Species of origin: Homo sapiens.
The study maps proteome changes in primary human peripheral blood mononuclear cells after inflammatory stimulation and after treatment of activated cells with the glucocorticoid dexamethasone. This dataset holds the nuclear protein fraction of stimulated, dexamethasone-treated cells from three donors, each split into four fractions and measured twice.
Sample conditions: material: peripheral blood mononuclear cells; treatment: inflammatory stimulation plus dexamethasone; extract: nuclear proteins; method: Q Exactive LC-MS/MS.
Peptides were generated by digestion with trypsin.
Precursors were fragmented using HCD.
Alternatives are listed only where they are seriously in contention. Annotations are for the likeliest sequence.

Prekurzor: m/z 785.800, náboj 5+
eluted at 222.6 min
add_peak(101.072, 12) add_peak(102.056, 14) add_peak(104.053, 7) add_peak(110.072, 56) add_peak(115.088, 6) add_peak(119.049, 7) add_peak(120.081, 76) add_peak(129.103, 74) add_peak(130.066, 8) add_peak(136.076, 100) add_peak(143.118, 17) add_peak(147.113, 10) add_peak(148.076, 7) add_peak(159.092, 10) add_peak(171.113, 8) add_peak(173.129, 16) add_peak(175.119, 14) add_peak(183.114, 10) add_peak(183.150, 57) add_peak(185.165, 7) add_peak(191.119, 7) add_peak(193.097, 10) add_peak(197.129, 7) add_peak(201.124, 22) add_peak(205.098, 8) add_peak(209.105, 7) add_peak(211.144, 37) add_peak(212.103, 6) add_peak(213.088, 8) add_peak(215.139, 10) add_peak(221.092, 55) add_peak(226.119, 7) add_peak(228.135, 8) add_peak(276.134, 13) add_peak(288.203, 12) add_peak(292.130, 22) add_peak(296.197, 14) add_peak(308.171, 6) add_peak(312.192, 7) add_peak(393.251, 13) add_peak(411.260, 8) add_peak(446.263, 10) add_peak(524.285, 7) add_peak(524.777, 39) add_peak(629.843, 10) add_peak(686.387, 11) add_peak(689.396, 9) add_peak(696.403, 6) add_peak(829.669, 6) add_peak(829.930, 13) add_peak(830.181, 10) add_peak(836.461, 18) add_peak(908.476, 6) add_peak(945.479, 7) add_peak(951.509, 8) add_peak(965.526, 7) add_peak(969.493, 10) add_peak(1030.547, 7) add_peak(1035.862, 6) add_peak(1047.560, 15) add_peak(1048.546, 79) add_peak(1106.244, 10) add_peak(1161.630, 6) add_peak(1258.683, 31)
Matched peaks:
y1 +K: 147.11
y4 +LGE: 446.26
y6 +HL: 696.40
y16++: 908.48
y18++ +ML: 1030.55
y26+++: 969.49
y30+++: 1106.24
b2 +YG: 221.09
b3 +A: 292.13
y1-H2O: 129.10
y2-NH3++: 130.07
a2: 193.10
internal-GAF: 276.13
internal-VAH: 308.17
internal-PIT: 312.19
internal-PITV: 411.26
imm. E: 102.06
imm. M: 104.05
imm. H: 110.07
imm. F: 120.08
imm. Y: 136.08
Putative peptide: YGAFGLPITVAHVDGQ[Deamidated]THMLFGSDRMELLAHLLGEK
Match confidence: 65%
Not ruled out: YGAFGLPITVAHVDGQTHMLFGSDRMELLAHLLGEK isolated at M+1 (25%)
A deamidated peptide is hard to tell from a heavier isotope of the unmodified one.
From protein: Glutathione S-transferase kappa 1 (GSTK1, Q9Y2Q3)
Position in protein: 178-213
Protein's organism: Homo sapiens
Precursor neutral mass: 3923.964 Da